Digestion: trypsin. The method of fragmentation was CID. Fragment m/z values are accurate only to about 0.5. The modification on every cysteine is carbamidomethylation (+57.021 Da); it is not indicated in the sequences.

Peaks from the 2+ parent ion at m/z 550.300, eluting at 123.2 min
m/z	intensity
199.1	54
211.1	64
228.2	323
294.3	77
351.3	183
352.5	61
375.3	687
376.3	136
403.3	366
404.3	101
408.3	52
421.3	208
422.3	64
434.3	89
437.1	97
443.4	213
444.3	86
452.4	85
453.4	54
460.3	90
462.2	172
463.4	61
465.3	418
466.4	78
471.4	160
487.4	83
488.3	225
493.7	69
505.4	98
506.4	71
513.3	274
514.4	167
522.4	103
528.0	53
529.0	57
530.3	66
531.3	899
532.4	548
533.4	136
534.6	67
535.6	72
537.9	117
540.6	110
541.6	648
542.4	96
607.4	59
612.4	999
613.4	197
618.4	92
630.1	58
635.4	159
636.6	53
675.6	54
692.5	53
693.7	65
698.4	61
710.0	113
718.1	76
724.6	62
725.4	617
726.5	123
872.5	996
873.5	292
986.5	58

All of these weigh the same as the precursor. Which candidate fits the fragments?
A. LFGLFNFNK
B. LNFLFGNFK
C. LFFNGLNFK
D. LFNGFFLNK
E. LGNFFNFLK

(B)
Totals of matched b and y ions: 5 for A, 14 for B, 6 for C, 5 for D and 5 for E.

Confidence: very strong, 99%
Interpreted peaks: 294.3 (y2), 408.3 (y3), 465.3 (y4), 612.4 (y5), 725.4 (y6), 872.5 (y7), 437.1 (y7(2+)), 986.5 (y8), 228.2 (b2), 375.3 (b3), 488.3 (b4), 635.4 (b5), 692.5 (b6), 211.1 (b2-NH3), 471.4 (b4-NH3), 618.4 (b5-NH3), 460.3 (a4), 607.4 (a5), 541.6 (parent-H2O(2+)), 376.3 (b3 iso1), 466.4 (y4 iso1), 613.4 (y5 iso1), 636.6 (b5 iso1), 726.5 (y6 iso1), 873.5 (y7 iso1)